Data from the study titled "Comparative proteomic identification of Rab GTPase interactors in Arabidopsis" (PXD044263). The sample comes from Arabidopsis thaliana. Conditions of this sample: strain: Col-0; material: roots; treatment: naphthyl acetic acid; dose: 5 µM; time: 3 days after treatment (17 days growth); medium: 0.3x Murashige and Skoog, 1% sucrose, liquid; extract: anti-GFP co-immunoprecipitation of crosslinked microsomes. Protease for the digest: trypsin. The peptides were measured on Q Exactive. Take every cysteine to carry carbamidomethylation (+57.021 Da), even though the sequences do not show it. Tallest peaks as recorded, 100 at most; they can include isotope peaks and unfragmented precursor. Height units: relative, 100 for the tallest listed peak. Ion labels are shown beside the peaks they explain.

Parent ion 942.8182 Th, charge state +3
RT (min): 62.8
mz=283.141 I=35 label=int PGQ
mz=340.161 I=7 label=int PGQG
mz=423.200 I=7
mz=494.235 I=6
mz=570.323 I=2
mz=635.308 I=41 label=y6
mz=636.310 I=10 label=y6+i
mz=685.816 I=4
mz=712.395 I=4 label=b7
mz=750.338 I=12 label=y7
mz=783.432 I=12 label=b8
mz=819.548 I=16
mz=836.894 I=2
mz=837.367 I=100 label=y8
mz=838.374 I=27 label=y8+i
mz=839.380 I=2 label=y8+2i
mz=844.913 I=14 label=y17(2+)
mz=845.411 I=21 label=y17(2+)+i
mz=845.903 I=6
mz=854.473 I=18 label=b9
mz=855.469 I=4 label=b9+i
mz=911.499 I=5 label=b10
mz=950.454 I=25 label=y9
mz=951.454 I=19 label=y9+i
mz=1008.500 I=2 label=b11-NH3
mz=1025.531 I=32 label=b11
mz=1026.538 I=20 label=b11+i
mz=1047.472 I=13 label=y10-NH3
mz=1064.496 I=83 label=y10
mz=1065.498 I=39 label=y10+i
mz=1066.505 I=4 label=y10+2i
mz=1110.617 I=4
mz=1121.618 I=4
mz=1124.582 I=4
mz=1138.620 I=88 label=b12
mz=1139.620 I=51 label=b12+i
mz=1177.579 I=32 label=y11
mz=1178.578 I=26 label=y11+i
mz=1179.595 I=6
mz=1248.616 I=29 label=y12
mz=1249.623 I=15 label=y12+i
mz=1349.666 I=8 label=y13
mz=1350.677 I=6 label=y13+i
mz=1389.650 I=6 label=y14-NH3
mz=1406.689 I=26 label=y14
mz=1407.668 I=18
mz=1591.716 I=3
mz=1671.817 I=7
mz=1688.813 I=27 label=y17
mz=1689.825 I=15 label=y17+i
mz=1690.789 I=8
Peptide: KALAAQEAAGNLPGQGTAINISDSSATNR
Match confidence: 99%
Other possibilities: n/a
Elemental formula: C116H196N38O44
Bond coverage: 15 of 28
From protein: Ras-related protein RABA2b (RABA2B, Q9LNW1)
Location: 180-208